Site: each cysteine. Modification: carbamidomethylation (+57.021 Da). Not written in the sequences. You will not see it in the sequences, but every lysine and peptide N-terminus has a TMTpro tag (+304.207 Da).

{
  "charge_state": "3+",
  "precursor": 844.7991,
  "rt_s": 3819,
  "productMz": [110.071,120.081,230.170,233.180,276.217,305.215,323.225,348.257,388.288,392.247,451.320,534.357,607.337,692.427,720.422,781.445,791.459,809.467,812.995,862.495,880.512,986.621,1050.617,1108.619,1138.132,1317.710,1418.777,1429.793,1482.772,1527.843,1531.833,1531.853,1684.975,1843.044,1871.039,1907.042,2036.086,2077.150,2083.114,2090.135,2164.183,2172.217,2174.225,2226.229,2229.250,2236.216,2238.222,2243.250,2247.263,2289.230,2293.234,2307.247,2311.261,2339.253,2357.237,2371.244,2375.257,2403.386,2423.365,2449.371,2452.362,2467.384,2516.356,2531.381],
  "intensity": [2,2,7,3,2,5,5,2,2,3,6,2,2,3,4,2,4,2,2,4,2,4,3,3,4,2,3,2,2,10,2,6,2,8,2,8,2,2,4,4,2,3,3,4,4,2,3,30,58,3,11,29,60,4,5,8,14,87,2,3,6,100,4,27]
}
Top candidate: SGTGIAAM[Oxidation]SVMRPELIM[Oxidation]K
Est. probability: 50%
Alternatives: SGTGIAAMSVM[Oxidation]RPELIM[Oxidation]K (prob. 40%)
Organism: Rattus norvegicus; Precursor neutral mass: 2531.375 Da
Matched peaks (top candidate):
* 305.215 = intact tag
* 392.247 = b1
* 451.320 = y1
* 534.357 = y2-CH4SO
* 607.337 = b4
* 692.427 = a5
* 720.422 = b5
* 791.459 = b6
* 862.495 = b7
* 986.621 = y6-CH4SO
* 1050.617 = y6
* 1418.777 = b12-CH4SO
* 1482.772 = b12
* 1871.039 = b16-CH4SO
* 2077.150 = y17-CH4SO

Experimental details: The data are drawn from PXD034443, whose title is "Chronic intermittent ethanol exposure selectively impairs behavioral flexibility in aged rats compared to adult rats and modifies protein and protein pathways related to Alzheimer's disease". The biological material was derived from Rattus norvegicus. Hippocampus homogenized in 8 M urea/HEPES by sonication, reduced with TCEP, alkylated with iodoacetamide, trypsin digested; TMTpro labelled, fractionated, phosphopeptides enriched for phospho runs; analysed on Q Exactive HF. Conditions of this sample: material: hippocampus; time: aged (70 weeks old at start); tmt mix: ethanol gavage and water gavage rats; fraction: 10. Proteolytic enzyme: trypsin. Instrument for these spectra: Q Exactive HF.